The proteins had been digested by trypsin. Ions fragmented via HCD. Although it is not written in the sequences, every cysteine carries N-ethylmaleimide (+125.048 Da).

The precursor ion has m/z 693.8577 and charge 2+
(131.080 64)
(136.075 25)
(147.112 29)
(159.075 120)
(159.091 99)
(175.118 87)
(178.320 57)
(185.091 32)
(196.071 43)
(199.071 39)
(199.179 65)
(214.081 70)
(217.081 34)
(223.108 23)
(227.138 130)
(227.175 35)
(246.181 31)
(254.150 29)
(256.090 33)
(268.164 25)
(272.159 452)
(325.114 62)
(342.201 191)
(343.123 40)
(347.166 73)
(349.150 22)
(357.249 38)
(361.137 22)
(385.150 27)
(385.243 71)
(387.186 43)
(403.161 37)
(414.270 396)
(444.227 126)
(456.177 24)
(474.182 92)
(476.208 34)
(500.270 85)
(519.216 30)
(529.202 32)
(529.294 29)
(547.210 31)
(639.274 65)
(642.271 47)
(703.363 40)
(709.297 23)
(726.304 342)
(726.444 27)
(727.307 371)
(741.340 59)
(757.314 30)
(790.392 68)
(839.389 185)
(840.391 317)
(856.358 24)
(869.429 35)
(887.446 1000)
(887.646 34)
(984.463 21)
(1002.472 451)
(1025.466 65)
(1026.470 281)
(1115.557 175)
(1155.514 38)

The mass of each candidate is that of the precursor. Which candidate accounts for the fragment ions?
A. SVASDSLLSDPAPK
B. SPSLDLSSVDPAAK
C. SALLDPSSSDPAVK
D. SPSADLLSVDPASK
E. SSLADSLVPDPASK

Answer: C
Counting the matched b and y ions gives 1 for A, 2 for B, 14 for C, 3 for D and 1 for E.

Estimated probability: 0.99
Peaks accounted for: a_2+ at 131.080, y_1+ at 147.112, b_2+ at 159.075, int(PS) at 185.091, int(LL-CO) at 199.179, int(LL) at 227.175, y_2+ at 246.181, b_3-H2O+ at 254.150, int(PAV) at 268.164, b_3+ at 272.159, int(LLD) at 342.201, a_4+ at 357.249, b_4+ at 385.243, y_8-NH3++ at 387.186, y_4+ at 414.270, y_9++ at 444.227, int(PSSSD) at 474.182, b_5+ at 500.270, y_5+ at 529.294, y_7+ at 703.363, y_8+ at 790.392, y_9-H2O+ at 869.429, y_9+ at 887.446, y_10-H2O+ at 984.463, y_10+ at 1002.472, y_11+ at 1115.557